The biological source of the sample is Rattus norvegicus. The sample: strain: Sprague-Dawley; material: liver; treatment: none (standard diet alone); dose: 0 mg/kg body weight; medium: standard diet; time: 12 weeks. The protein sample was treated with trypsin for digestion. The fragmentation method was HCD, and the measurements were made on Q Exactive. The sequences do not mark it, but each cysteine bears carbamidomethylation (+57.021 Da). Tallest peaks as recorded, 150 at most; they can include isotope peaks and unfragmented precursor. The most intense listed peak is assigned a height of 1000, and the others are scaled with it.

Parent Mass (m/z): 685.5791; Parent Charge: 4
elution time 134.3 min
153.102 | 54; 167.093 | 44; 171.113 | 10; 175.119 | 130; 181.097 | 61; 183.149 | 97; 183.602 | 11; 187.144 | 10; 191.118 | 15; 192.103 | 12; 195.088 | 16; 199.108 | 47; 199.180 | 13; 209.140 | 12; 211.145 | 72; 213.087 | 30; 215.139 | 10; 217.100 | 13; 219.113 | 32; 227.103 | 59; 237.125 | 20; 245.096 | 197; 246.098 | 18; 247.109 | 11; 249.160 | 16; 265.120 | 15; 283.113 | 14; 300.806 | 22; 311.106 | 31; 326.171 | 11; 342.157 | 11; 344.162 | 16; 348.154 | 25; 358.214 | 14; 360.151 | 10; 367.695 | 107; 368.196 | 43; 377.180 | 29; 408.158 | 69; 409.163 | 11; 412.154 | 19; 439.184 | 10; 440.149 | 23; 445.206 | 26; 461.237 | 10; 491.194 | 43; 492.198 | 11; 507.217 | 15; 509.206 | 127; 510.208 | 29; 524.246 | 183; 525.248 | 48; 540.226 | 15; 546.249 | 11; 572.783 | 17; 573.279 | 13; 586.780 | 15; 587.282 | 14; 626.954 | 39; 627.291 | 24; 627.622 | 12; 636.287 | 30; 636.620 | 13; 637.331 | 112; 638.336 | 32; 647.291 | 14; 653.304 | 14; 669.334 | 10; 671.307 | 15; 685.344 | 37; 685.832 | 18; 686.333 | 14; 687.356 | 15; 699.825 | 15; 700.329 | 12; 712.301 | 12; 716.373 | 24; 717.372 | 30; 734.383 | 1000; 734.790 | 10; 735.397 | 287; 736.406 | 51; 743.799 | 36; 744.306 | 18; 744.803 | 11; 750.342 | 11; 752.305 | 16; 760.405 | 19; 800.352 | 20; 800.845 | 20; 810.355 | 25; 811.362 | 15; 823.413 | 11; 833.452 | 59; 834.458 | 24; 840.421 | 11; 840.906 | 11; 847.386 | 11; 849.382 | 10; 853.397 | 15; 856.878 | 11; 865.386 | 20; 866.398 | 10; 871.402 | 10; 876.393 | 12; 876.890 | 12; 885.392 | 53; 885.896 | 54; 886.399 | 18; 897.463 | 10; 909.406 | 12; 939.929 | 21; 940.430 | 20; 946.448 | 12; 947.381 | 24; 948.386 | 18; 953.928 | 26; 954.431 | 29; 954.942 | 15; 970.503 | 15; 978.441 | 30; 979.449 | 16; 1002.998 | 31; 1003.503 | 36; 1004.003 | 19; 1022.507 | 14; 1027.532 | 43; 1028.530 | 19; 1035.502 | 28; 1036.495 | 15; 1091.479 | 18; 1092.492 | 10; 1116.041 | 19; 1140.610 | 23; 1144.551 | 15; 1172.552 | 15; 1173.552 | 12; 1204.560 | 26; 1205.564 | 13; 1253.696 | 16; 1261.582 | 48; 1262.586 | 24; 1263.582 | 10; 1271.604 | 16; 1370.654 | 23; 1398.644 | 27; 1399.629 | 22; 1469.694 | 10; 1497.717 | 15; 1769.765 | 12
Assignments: [(734.383, "y6"), (245.096, "b2"), (524.246, "y4"), (175.119, "y1"), (509.206, "b4"), (637.331, "y5"), (367.695, "y6^2"), (183.149, "internal-PL-28"), (211.145, "internal-PL"), (408.158, "b3"), (181.097, "b2-64"), (833.452, "y7"), (227.103, "internal-PE"), (885.896, "b15^2+i"), (885.392, "b15^2"), (525.248, "y4+i"), (199.108, "internal-TP"), (167.093, "internal-GH-28"), (491.194, "b4-18"), (368.196, "y6^2+i"), (1027.532, "y9"), (1003.503, "y17^2+i"), (743.799, "b12^2"), (638.336, "y5+i"), (1002.998, "y17^2"), (311.106, "internal-M(+15.99)Y"), (213.087, "internal-PD"), (636.287, "b16^3"), (510.208, "b4+i"), (954.431, "b16^2+i"), (377.180, "y3"), (953.928, "b16^2"), (445.206, "b4-64"), (834.458, "y7+i"), (947.381, "b8"), (716.373, "y6-18"), (1140.610, "y10"), (237.125, "internal-YT-28"), (800.352, "b13^2"), (1116.041, "y19^2"), (1004.003, "y17^2+2i"), (1028.530, "y9+i"), (412.154, "internal-M(+15.99)YT"), (760.405, "y13^2"), (744.306, "b12^2+i"), (948.386, "b8+i"), (886.399, "b15^2+2i"), (246.098, "b2+i"), (195.088, "internal-GH"), (1253.696, "y11"), (344.162, "b3-64"), (752.305, "internal-PDICHE"), (507.217, "y4-17"), (671.307, "b6-64"), (265.120, "internal-YT"), (970.503, "y8"), (540.226, "internal-ICHE"), (358.214, "internal-PLF"), (283.113, "internal-M(+15.99)Y-28"), (217.100, "a2"), (636.620, "b16^3+i"), (876.393, "b15-18^2"), (876.890, "b15-18^2+i"), (712.301, "internal-PEPDIC"), (840.421, "y14^2"), (856.878, "b14^2"), (247.109, "internal-YT-18"), (492.198, "b4-18+i"), (326.171, "internal-PDI"), (744.803, "b12^2+2i"), (409.163, "b3+i"), (439.184, "internal-PEPD"), (360.151, "y3-17"), (171.113, "internal-LG"), (734.790, "b12-18^2")]
Candidate: PM(+15.99)YTPEPDICHELLGHVPLFSDR, 0.95; P(+15.99)MYTPEPDICHELLGHVPLFSDR, 0.05
Modifications: oxidation on M2
Monoisotopic mass: 2738.2833 Da
Precursor mass error: +1.5 ppm
Explained intensity: 69%
Bonds covered: 17 of 22